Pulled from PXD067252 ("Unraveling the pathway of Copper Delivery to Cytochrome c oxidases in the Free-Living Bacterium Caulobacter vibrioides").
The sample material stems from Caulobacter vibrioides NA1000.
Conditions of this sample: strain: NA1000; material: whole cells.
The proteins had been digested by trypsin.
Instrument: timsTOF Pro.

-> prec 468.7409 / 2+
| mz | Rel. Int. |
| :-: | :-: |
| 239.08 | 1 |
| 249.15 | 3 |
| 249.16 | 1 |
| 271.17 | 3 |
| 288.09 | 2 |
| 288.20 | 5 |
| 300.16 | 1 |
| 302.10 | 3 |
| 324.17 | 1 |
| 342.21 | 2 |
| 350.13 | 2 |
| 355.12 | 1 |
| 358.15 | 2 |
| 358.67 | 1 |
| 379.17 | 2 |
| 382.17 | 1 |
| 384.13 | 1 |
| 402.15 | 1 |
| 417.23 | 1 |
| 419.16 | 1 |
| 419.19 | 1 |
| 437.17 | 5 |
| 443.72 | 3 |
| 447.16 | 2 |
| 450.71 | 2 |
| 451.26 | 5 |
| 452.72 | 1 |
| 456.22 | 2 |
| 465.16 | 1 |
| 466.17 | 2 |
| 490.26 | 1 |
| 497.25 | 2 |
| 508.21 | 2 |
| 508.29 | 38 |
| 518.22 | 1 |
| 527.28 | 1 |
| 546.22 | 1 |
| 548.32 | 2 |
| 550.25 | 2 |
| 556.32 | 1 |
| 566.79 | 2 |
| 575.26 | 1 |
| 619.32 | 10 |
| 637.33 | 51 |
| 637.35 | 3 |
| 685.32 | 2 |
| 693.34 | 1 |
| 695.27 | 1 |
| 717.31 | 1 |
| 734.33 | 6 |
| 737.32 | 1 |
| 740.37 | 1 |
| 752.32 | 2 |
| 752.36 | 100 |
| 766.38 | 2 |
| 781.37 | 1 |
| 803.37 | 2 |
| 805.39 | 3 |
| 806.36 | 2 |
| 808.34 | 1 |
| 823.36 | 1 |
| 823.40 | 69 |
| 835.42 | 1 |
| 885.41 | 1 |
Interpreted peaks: 288.20 [y2 +IR] | 451.26 [y3 +Y] | 508.29 [y4 +G] | 637.33 [y5 +E] | 752.36 [y6 +D] | 823.40 [y7 +A] | 300.16 [b3 +LAD] | 619.32 [y5-H2O] | 805.39 [y7-H2O] | 806.36 [y7-NH3] | 302.10 [internal-DEG] | 350.13 [internal-EGY] | 465.16 [internal-DEGY]
Interpretation: LADEGYIR [0.99]
Chemical formula: C41H65N11O14
Calculated monoisotopic mass: 935.4712 Da
Protein's organism: Caulobacter vibrioides
Observed mass: 935.467 Da
Cleavage: one end was not made by the enzyme
Order taken from the database: I7-R8